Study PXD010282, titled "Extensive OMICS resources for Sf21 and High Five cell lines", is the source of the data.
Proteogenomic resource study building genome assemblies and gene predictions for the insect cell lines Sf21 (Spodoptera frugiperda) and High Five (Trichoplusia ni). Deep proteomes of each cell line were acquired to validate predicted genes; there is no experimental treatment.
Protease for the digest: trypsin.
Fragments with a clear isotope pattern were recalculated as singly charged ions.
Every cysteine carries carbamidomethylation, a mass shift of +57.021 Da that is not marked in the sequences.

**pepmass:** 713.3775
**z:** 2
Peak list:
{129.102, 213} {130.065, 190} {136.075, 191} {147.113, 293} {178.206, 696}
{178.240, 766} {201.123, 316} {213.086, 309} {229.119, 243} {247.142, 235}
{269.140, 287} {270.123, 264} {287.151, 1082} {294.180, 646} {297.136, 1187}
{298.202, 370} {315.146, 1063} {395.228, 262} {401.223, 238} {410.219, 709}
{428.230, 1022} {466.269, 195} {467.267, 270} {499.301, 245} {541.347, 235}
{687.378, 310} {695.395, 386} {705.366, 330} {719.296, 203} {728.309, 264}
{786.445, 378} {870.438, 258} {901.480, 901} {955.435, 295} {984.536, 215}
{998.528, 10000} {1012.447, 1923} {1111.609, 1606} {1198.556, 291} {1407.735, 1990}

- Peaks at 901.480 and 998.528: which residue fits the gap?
  Delta = 97.048; match: proline (P) (residue mass 97.053).

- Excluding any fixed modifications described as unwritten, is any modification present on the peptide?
  The answer is no.

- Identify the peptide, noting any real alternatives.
  QWLPDVTRPEGK, almost certain

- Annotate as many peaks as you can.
  147.113 = y(1) | 687.378 = y(6) | 786.445 = y(7) | 901.480 = y(8) | 998.528 = y(9) | 1111.609 = y(10) | 315.146 = b(2) | 428.230 = b(3) | 129.102 = y(1)-H2O | 297.136 = b(2)-H2O | 410.219 = b(3)-H2O | 287.151 = a(2) | 201.123 = int(VT) | 213.086 = int(PD)

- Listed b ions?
  b2 and b3.